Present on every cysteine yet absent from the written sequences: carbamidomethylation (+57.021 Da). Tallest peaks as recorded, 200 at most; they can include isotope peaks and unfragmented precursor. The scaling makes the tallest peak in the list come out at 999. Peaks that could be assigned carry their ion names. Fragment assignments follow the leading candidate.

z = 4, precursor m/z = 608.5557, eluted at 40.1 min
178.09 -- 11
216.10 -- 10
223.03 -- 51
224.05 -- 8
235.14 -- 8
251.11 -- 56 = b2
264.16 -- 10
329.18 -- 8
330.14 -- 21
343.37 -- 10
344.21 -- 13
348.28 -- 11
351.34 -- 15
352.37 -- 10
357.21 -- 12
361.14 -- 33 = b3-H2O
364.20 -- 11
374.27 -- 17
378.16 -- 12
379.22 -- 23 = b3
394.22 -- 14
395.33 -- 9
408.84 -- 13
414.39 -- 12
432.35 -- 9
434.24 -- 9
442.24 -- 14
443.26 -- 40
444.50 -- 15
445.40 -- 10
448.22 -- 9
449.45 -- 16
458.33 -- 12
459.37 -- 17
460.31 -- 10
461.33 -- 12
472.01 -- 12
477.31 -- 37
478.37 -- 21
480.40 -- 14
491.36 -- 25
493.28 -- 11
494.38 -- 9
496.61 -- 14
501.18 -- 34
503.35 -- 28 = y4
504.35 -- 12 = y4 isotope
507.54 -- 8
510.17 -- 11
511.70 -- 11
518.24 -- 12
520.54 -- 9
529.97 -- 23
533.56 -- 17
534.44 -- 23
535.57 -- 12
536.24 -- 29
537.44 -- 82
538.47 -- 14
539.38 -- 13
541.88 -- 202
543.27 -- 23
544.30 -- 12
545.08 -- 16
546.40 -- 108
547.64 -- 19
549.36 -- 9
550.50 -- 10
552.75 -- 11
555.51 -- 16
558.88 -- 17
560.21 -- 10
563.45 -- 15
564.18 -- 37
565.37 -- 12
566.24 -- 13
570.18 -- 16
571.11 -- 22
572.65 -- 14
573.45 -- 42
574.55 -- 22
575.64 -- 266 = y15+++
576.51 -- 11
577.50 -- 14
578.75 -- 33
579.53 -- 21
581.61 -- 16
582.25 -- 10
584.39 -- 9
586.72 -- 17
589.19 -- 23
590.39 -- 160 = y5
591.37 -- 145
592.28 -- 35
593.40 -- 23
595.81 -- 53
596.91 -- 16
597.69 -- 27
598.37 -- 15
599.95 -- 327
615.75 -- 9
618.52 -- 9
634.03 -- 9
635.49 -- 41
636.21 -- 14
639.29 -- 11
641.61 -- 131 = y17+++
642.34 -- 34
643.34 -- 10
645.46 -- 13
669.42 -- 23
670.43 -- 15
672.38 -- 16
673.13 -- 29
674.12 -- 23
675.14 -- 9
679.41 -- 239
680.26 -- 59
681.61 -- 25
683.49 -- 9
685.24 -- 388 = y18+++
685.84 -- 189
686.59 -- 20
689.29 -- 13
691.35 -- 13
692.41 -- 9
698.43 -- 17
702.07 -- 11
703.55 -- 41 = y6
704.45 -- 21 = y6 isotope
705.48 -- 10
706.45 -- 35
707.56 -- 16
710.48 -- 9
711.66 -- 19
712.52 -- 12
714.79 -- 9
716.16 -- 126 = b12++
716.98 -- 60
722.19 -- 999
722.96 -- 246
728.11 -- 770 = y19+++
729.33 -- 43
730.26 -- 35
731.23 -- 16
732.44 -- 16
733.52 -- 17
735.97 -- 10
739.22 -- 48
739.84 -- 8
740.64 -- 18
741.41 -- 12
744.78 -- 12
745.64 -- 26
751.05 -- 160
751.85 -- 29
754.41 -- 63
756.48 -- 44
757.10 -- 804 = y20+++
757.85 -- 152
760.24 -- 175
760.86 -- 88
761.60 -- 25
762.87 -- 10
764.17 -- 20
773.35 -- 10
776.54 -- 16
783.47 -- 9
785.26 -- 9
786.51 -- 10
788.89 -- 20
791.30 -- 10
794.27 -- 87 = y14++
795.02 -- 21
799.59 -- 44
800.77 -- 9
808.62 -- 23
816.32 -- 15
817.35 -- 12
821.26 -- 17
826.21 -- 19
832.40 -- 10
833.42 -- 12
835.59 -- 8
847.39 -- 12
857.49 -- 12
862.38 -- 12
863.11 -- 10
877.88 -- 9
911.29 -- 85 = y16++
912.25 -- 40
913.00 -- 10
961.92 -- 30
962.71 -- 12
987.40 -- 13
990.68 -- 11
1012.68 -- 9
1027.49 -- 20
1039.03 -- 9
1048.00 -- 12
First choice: YSQMTPHELNTEIALLSEKAR (0.90)
Elemental formula: C105H171N29O35S; Monoisotopic mass: 2430.2213 Da; Precursor error: -11.3 ppm; Bonds covered: 11 of 20; Species: Bacillus subtilis; Order not fixed by the main ion series: E8-E12, I13-L15, E18-R21

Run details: Taxonomy: Bacillus subtilis subsp. subtilis str. 168. Conditions of this sample: strain: 168 trp+; material: cells (intracellular proteins); extract: Arg-C digest; method: LTQ Orbitrap Elite, CID. Fragmentation | CID. Fragment m/z values are accurate only to about 0.5.